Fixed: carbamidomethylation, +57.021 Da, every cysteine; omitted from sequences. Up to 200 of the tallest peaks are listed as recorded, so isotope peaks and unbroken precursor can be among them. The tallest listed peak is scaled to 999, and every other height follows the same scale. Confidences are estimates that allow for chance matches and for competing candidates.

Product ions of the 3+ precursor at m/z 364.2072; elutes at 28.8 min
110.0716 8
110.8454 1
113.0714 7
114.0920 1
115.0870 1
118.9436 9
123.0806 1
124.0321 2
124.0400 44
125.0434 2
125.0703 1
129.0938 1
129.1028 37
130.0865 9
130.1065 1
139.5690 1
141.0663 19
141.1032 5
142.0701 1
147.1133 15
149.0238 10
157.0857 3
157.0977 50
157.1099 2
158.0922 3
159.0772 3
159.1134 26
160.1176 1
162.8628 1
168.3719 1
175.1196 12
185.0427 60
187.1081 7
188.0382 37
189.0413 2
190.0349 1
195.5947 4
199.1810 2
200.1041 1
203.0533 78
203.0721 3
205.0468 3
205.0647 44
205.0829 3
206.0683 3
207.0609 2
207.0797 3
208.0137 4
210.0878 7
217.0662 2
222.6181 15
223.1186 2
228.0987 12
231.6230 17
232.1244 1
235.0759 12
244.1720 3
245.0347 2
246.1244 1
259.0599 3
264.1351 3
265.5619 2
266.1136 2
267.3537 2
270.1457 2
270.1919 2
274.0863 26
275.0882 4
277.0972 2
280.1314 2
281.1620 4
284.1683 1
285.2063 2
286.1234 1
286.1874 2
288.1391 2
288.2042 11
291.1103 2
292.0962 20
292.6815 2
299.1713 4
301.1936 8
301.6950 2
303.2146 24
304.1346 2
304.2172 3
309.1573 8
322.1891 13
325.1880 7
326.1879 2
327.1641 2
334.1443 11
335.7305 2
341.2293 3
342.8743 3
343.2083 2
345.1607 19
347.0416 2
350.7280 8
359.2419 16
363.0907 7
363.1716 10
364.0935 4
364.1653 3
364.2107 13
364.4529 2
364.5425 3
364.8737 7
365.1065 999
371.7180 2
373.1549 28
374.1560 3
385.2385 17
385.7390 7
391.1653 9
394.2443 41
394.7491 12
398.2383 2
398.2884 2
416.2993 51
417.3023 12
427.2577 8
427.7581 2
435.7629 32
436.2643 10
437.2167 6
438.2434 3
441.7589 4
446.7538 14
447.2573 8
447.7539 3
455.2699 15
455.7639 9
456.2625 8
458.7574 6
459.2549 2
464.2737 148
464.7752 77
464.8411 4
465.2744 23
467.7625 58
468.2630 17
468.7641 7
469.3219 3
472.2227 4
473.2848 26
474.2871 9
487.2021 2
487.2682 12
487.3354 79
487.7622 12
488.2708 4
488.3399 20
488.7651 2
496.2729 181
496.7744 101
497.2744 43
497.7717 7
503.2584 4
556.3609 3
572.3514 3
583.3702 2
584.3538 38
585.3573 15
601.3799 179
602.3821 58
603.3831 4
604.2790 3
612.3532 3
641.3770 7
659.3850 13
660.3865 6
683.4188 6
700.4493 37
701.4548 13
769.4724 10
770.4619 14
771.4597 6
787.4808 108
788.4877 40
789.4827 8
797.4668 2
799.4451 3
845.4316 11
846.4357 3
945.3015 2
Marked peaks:
* 129.1028 = a2
* 130.0865 = y1-NH3
* 130.1065 = a2 M+1
* 147.1133 = y1
* 157.0977 = b2
* 159.1134 = internal SV-CO
* 160.1176 = internal SV-CO M+1
* 187.1081 = internal SV
* 205.0647 = internal GM[+15.9949]
* 206.0683 = internal GM[+15.9949] M+1
* 207.0797 = internal M[+15.9949]S-CO
* 217.0662 = internal M[+15.9949]S-H2O
* 235.0759 = internal M[+15.9949]S
* 244.1720 = y4 2+
* 270.1919 = internal LR
* 274.0863 = internal GM[+15.9949]S-H2O
* 275.0882 = internal GM[+15.9949]S-H2O M+1
* 285.2063 = y2-H2O
* 286.1234 = b3-H2O
* 286.1874 = y2-NH3
* 292.0962 = internal GM[+15.9949]S
* 292.6815 = y5-NH3 2+
* 299.1713 = internal NAL
* 301.1936 = y5 2+
* 301.6950 = y5 2+ M+1
* 303.2146 = y2
* 304.1346 = b3
* 304.2172 = y2 M+1
* 334.1443 = internal M[+15.9949]SV
* 341.2293 = internal ALR
* 342.8743 = p-CH4SO 3+
* 343.2083 = p-CH4SO 3+ M+1
* 350.7280 = y6 2+
* 363.1716 = a4
* 373.1549 = b4-H2O
* 374.1560 = b4-H2O M+1
* 385.2385 = y7-H2O 2+
* 385.7390 = y7-H2O 2+ M+1
* 391.1653 = b4
* 394.2443 = y7 2+
* 394.7491 = y7 2+ M+1
* 398.2383 = internal VNAL
* 398.2884 = y3-H2O
* 416.2993 = y3
* 417.3023 = y3 M+1
* 435.7629 = y8-CH4SO 2+
* 436.2643 = y8-CH4SO 2+ M+1
* 458.7574 = y8-H2O 2+
* 459.2549 = y8-H2O 2+ M+1
* 464.2737 = y9-CH4SO 2+
* 464.7752 = y9-CH4SO 2+ M+1
* 465.2744 = y9-CH4SO 2+ M+2
* 467.7625 = y8 2+
* 468.2630 = y8 2+ M+1
* 468.7641 = y8 2+ M+2
* 472.2227 = b5-H2O
* 487.2682 = y9-H2O 2+
* 487.3354 = y4
* 487.7622 = y9-NH3 2+
* 488.3399 = y4 M+1
* 496.2729 = y9 2+
* 496.7744 = y9 2+ M+1
* 497.2744 = y9 2+ M+2
* 497.7717 = y9 2+ M+3
* 584.3538 = y5-NH3
* 585.3573 = y5-NH3 M+1
* 601.3799 = y5
* 602.3821 = y5 M+1
* 603.3831 = y5 M+2
* 604.2790 = b6
* 683.4188 = y6-NH3
* 700.4493 = y6
* 701.4548 = y6 M+1
* 769.4724 = y7-H2O
* 770.4619 = y7-NH3
* 771.4597 = y7-NH3 M+1
* 787.4808 = y7
* 788.4877 = y7 M+1
Best hit: VGM[+15.9949]SVNALRK
Assignment confidence: 99%
Modifications: oxidation on M3
Error: +3.0 ppm
Backbone bonds with an ion: 9 of 9
Stretches of unproven order: none

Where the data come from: Organism(s): Homo sapiens. Digestion: trypsin. Fragmentation technique: HCD.